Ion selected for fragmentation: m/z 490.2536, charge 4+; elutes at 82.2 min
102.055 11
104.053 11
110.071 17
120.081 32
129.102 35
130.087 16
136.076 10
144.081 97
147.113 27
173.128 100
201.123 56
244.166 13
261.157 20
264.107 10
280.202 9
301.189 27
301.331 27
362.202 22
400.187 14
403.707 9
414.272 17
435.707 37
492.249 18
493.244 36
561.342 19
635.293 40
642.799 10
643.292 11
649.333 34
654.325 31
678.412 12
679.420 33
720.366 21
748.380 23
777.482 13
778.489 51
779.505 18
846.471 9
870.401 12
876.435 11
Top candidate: HMRVM[+15.9949]AGALEGDLFIGPK, probability 50%; or HM[+15.9949]RVMAGALEGDLFIGPK, probability 45%
The fragments leave the site open.
Measured neutral mass: 1956.985 Da
Matched peaks under the best match:
102.055 11 imm(E)
104.053 11 imm(M)
110.071 17 imm(H)
120.081 32 imm(F)
129.102 35 y_1-H2O
130.087 16 y_1-NH3
136.076 10 ?
144.081 97 ?
147.113 27 y_1
173.128 100 ?
201.123 56 ?
244.166 13 y_2
261.157 20 ?
264.107 10 ?
280.202 9 ?
301.189 27 y_3
301.331 27 ?
362.202 22 ?
400.187 14 b_7++
403.707 9 ?
414.272 17 y_4
435.707 37 b_8++
492.249 18 b_9++
493.244 36 ?
561.342 19 y_5
635.293 40 ?
642.799 10 b_12++
643.292 11 ?
649.333 34 ?
654.325 31 ?
678.412 12 ?
679.420 33 ?
720.366 21 ?
748.380 23 ?
777.482 13 ?
778.489 51 ?
779.505 18 ?
846.471 9 y_8
870.401 12 b_8
876.435 11 ?

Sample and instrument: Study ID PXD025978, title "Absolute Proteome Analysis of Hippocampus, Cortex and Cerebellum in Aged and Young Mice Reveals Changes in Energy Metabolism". The sample derives from Mus musculus. Sample details: strain: C57BL/10J; extract: SDS lysate, MED FASP LysC and trypsin digest. Digestion was done with trypsin. Acquisition: HCD on Q Exactive HF.